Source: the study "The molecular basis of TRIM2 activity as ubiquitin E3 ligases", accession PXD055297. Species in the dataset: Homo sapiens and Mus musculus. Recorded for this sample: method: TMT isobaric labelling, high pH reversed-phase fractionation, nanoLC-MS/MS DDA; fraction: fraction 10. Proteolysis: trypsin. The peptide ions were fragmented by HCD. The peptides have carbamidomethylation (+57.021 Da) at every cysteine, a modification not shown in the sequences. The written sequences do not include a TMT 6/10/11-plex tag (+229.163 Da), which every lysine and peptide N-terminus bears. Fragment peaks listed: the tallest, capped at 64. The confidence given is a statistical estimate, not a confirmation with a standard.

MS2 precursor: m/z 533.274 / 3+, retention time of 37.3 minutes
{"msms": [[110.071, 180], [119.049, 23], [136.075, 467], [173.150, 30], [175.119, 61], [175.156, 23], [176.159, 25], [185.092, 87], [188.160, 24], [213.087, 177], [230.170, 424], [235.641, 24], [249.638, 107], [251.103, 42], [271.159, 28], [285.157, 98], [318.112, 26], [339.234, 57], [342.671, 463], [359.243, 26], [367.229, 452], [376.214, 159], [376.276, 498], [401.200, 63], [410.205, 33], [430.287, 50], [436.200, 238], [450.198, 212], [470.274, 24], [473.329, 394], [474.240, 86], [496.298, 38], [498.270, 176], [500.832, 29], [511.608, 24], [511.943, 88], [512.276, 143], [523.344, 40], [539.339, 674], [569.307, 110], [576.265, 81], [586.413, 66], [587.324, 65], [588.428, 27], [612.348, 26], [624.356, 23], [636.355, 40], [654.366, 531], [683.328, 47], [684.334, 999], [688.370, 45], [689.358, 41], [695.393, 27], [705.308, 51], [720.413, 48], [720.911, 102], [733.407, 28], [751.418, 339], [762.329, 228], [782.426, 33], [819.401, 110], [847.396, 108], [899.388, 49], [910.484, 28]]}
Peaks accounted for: y1 at 376.276, y2 at 539.339, y3 at 654.366, y4 at 751.418, y4^2+ at 376.214, b1 at 367.229, b2 at 498.270, b2^2+ at 249.638, b3 at 569.307, b3^2+ at 285.157, b4 at 684.334, b4^2+ at 342.671, b5 at 847.396, y3-H2O at 636.355, y4-H2O at 733.407, a1 at 339.234, a2 at 470.274, a5 at 819.401, internal PD-CO at 185.092, internal PD at 213.087, internal MAD at 318.112, immonium H at 110.071, immonium Y at 136.075, cleaved tag at 230.170
Possible identities: {"HMADYPDYK": "99%"}
PTMs: only the fixed ones
Bonds covered: 8 of 8
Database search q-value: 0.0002